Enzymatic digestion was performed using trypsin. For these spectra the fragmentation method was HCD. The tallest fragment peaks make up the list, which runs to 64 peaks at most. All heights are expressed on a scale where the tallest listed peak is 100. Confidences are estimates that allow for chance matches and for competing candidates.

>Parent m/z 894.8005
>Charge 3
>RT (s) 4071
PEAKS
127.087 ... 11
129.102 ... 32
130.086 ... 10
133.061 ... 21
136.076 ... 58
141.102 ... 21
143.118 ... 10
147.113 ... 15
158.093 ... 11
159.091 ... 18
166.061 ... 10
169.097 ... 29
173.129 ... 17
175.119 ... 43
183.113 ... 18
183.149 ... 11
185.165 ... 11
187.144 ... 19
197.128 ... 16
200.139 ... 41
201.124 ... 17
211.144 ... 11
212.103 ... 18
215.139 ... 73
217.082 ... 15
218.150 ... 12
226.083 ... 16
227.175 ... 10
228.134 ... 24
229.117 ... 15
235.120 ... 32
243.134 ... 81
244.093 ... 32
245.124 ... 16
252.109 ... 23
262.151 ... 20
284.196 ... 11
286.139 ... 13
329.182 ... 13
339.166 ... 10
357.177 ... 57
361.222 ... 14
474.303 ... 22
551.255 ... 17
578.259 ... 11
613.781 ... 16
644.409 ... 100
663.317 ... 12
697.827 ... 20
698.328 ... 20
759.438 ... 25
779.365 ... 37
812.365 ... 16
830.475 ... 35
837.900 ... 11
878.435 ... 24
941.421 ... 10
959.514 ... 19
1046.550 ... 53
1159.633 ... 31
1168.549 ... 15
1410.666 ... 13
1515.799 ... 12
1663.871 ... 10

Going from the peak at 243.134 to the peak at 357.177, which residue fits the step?
Spacing 114.043 -> asparagine (N), residue mass 114.043.

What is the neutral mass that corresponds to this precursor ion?
Result 2681.380 Da; calc: (m/z − 1.00728) × 3.

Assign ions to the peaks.
158.093 (y1-NH3) | 173.129 (int. LS-CO) | 175.119 (y1) | 183.113 (int. LS-H2O) | 200.139 (int. NI-CO) | 201.124 (int. LS) | 215.139 (a2) | 217.082 (int. SE) | 226.083 (int. EN-H2O) | 227.175 (int. IL) | 228.134 (int. NI) | 243.134 (b2) | 244.093 (int. EN) | 245.124 (y2-NH3) | 252.109 (int. NH) | 262.151 (y2) | 284.196 (int. GII) | 286.139 (int. DGI) | 329.182 (a3) | 339.166 (b3-H2O) | 357.177 (b3) | 361.222 (y3) | 474.303 (y4) | 644.409 (y6) | 759.438 (y7) | 830.475 (y8) | 959.514 (y9) | 1046.550 (y10) | 1159.633 (y11) | 1410.666 (b12) | 1515.799 (y14)

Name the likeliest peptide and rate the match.
IENIEGLNHFNEILSEADGIIVSR
Confidence: 99%

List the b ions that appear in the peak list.
b2, b3 and b12.

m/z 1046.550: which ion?
m/z 1046.550 is due to y10, that is, the last 10 residues (SEADGIIVSR), charge 1+.

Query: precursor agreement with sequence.
Computed m/z 894.7960, giving +5.1 ppm error.

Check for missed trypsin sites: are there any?
The peptide contains none.